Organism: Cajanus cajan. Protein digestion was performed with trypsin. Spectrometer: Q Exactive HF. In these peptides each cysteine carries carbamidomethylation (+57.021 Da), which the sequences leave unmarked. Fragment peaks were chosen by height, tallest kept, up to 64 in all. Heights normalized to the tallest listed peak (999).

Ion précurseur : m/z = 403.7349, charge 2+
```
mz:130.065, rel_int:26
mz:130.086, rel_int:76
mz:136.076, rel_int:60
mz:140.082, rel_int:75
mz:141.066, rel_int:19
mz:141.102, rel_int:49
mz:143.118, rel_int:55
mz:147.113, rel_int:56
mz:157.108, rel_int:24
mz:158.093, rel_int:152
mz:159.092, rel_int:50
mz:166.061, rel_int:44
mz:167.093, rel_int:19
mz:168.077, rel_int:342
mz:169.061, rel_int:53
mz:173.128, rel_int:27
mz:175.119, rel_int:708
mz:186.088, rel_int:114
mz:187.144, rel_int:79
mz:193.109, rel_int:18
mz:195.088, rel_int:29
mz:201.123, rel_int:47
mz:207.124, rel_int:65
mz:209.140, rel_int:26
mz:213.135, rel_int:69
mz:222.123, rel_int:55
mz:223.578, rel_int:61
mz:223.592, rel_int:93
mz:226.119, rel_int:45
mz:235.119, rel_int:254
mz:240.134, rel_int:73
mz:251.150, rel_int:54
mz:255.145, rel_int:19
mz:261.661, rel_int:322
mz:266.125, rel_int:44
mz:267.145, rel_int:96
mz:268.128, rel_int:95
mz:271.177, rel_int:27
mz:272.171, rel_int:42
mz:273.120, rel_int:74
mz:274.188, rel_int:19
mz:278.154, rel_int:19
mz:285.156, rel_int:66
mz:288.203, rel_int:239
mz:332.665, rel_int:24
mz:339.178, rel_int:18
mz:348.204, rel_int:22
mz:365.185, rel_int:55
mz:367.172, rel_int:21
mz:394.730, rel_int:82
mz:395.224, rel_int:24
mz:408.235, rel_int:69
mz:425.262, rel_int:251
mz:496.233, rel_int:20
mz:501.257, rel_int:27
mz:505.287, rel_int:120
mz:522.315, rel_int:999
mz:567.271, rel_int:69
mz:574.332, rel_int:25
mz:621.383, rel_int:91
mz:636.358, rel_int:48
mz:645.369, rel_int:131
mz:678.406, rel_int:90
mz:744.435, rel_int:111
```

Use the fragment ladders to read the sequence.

The precursor sits at m/z 403.7349 with charge 2+, so the neutral mass is 805.455 Da.

y ladder, starting at 19.018 for water plus a proton, read from the C-terminus:
y1 175.119: +156.101 = R
y2 288.203: +113.084 = L/I
y3 425.262: +137.059 = H
y4 522.315: +97.053 = P
y5 621.383: +99.068 = V
y6 678.406: +57.023 = G
Subtract the last y ion from the whole peptide (MH+): 128.06 = Q

For the b series, read from the N-terminus and start from a proton (1.007):
b2 186.088: +185.081 = a gap that could be A + N, or G + Q
b3 285.156: +99.068 = V

Record: peptide QGVPHLR, matched; mass 805.456 Da, calculated. Telling L from I takes more than these masses.

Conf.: very strong, 99%
Interpreted peaks: 157.108 = y1-H2O; 158.093 = a2; 168.077 = b2-H2O; 169.061 = b2-NH3; 175.119 = y1; 186.088 = b2; 207.124 = PH-CO internal; 235.119 = PH internal; 251.150 = HL internal; 261.661 = y4++; 267.145 = b3-H2O; 268.128 = b3-NH3; 271.177 = y2-NH3; 285.156 = b3; 288.203 = y2; 348.204 = PHL internal; 365.185 = b4-NH3; 394.730 = precursor-H2O++; 395.224 = precursor-NH3++; 408.235 = y3-NH3; 425.262 = y3; 501.257 = b5-H2O; 505.287 = y4-NH3; 522.315 = y4; 621.383 = y5; 678.406 = y6